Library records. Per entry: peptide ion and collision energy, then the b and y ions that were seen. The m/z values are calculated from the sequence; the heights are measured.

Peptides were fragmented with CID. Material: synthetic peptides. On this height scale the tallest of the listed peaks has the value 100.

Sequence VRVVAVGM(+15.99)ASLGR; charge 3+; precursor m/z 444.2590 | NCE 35
173.116 2 y3^2
175.119 3 y1
216.632 2 y4^2
227.660 1 b4^2
232.140 24 y2
252.150 5 y5^2
256.177 1 b2
263.179 2 b5^2
312.713 15 b6^2
325.668 38 y6^2
341.224 10 b7^2
345.224 50 y3
354.179 73 y7^2
355.245 6 b3
403.713 19 y8^2
414.742 97 b8^2
432.257 100 y4
450.260 11 b9^2
454.314 9 b4
488.766 2 y10^2
493.776 19 b10^2
503.294 72 y5
525.351 34 b5
538.300 3 y11^2
550.318 19 b11^2
578.829 4 b12^2
616.351 4 y12^2
624.419 57 b6
650.329 10 y6
681.441 30 b7
707.350 20 y7
806.419 1 y8
828.476 5 b8

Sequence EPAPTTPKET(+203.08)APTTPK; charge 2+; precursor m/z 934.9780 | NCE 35
345.213 4 y3
446.261 1 y4
543.314 14 y5
597.288 4 b6
614.351 3 y6
636.838 2 y10^2
687.362 2 y11^2
694.341 4 b7
737.885 1 y12^2
786.412 60 y13^2
813.399 2 b14^2
822.436 30 b8
861.925 3 b15^2
870.457 100 y15^2
918.478 7 y7
951.478 2 b9
1047.521 3 y8
1272.668 35 y10
1326.642 2 b11
1373.716 4 y11
1423.695 6 b12
1524.743 1 b13
1571.816 7 y13
1625.791 9 b14

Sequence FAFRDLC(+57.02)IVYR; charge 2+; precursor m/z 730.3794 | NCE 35
219.113 32 b2
338.182 16 y2
437.251 21 y3
522.282 26 b4
547.792 11 y8^2
550.335 16 y4
621.327 21 y9^2
637.309 89 b5
710.365 37 y5
823.449 100 y6
910.424 32 b7
938.476 79 y7
1023.508 42 b8
1094.578 16 y8
1122.576 58 b9
1285.640 47 b10

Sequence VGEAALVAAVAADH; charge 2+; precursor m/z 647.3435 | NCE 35
271.104 8 y2
286.140 4 b3
327.664 1 y7^2
342.141 28 y3
357.177 9 b4
413.178 50 y4
428.214 17 b5
512.246 55 y5
541.298 62 b6
569.299 5 y12^2
583.283 73 y6
597.809 2 y13^2
640.366 18 b7
654.321 61 y7
711.404 49 b8
753.389 100 y8
782.441 46 b9
866.473 63 y9
881.509 46 b10
937.510 26 y10
952.546 38 b11
1008.547 11 y11
1023.583 7 b12
1137.590 1 y12
1138.610 3 b13
1194.611 1 y13

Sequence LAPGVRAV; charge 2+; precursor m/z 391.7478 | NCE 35
118.086 2 y1
185.128 6 b2
299.687 100 y6^2
333.208 5 b7^2
335.206 4 y7^2
598.367 17 y6
665.409 6 b7

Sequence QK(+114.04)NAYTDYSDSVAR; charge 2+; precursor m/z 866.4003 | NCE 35
246.156 3 y2
345.224 4 y3
371.204 5 b2
432.257 46 y4
468.215 9 b7^2
485.247 3 b3
547.283 15 y5
556.284 2 b4
634.315 44 y6
719.347 8 b5
779.344 1 b13^2
797.379 63 y7
802.371 13 y13^2
820.395 6 b6
912.406 46 y8
935.422 7 b7
1013.453 100 y9
1098.485 5 b8
1176.517 68 y10
1185.517 1 b9
1247.554 24 y11
1300.544 4 b10
1361.597 40 y12
1486.645 2 b12
1557.682 1 b13

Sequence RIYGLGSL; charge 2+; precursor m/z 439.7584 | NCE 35
132.102 17 y1
219.134 18 y2
270.192 13 b2
276.155 46 y3
330.695 1 b6^2
374.211 50 b7^2
389.239 5 y4
433.256 18 b3
446.261 6 y5
490.277 7 b4
603.361 99 b5
609.324 14 y6
660.383 32 b6
747.415 100 b7

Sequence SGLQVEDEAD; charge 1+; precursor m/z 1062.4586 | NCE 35
386.203 3 b4
485.272 7 b5
578.194 3 y5
614.314 9 b6
677.262 5 y6
729.341 14 b7
805.321 5 y7
858.384 41 b8
918.405 2 y8
929.421 100 b9
975.427 2 y9

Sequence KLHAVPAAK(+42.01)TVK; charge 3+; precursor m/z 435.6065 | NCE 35
275.179 19 b5^2
323.705 2 b6^2
359.224 3 b7^2
379.245 100 b3
394.742 1 b8^2
450.282 3 b4
517.334 1 y4
532.317 3 y10^2
549.351 33 b5
588.372 3 y5
588.859 1 y11^2
659.409 2 y6
756.461 13 y7

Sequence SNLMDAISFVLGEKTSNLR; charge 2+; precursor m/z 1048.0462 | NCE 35
315.166 1 b3
402.246 15 y3
446.207 3 b4
489.278 40 y4
509.288 90 y9^2
558.822 3 y10^2
561.234 3 b5
590.326 62 y5
632.271 10 b6
675.872 3 y12^2
718.421 14 y6
732.414 6 y13^2
745.355 4 b7
753.387 2 b14^2
767.933 4 y14^2
825.446 19 y15^2
832.387 100 b8
847.463 25 y7
890.967 5 y16^2
904.485 13 y8
947.509 35 y17^2
960.990 8 b18^2
979.455 4 b9
1004.530 22 y18^2
1017.569 14 y9
1078.524 10 b10
1116.637 9 y10
1263.706 18 y11
1350.738 2 y12
1377.672 69 b13
1505.767 16 b14
1606.815 13 b15
1649.886 4 y15
1693.847 5 b16
1807.890 8 b17
1920.974 13 b18

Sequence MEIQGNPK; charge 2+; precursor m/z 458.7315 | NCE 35
244.166 11 y2
261.090 59 b2
328.690 11 y6^2
358.208 3 y3
374.174 15 b3
415.230 32 y4
502.233 8 b4
543.289 39 y5
559.254 1 b5
656.373 100 y6
673.297 5 b6
785.415 16 y7

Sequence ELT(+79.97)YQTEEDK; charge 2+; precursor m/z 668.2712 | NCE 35
243.134 5 b2
262.140 17 y2
375.169 2 y6^2
391.182 30 y3
424.148 8 b3
456.701 2 y7^2
520.225 32 y4
547.208 4 y8^2
587.211 10 b4
621.273 100 y5
715.270 4 b5
749.331 82 y6
912.395 26 y7
945.360 2 b7
1074.403 2 b8
1093.409 16 y8
1189.430 2 b9

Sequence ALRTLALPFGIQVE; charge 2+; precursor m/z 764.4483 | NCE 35
247.129 2 y2
341.230 2 b3
375.187 6 y3
418.771 2 b8^2
442.277 2 b4
492.305 1 b9^2
520.816 2 b10^2
545.293 2 y5
555.361 9 b5
577.358 7 b11^2
626.398 19 b6
641.388 19 b12^2
672.388 5 y12^2
690.922 72 b13^2
692.361 29 y6
728.930 6 y13^2
739.482 100 b7
789.414 90 y7
836.535 2 b8
902.498 16 y8
973.535 5 y9
983.604 10 b9
1040.625 4 b10
1153.709 23 b11
1187.667 3 y11
1281.768 11 b12

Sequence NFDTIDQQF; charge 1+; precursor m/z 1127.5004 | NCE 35
377.146 2 b3
422.203 4 y3
478.193 8 b4
537.230 10 y4
591.277 17 b5
650.314 6 y5
706.304 19 b6
751.362 8 y6
834.363 37 b7
866.389 8 y7
962.421 100 b8
1013.457 5 y8